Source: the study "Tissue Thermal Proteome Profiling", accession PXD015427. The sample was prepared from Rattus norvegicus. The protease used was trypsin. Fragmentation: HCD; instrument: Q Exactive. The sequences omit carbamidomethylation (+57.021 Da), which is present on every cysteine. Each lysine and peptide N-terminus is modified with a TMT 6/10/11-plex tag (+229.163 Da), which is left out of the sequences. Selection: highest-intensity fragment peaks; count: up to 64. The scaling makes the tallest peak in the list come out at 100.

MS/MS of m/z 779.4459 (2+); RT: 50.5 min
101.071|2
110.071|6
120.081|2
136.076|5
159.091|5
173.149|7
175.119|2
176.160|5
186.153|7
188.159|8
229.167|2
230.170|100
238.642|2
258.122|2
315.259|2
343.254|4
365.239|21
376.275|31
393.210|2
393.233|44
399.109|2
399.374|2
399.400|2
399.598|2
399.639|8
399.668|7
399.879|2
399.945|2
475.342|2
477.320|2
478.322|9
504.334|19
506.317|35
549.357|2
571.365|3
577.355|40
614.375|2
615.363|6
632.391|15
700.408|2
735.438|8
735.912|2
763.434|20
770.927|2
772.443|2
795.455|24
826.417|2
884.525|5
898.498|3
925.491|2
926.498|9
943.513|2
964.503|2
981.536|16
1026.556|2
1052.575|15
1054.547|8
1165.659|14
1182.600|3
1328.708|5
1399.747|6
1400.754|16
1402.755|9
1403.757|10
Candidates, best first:
#1 YIAWYQQK (60%)
#2 YLAWYQQK (35%)
Leucine and isoleucine cannot be told apart here.
Observed mass: 1556.877 Da
What each peak is, assuming the first:
101.071,imm Q
136.076,imm Y
159.091,imm W
230.170,tag ion
258.122,internal AW
365.239,a1
376.275,y1
393.233,b1
478.322,a2
504.334,y2
506.317,b2
549.357,a3
577.355,b3
615.363,y3-17
632.391,y3
735.438,a4
763.434,b4
770.927,parent-17^2
795.455,y4
898.498,a5
926.498,b5
964.503,y5-17
981.536,y5
1026.556,a6
1052.575,y6
1054.547,b6
1165.659,y7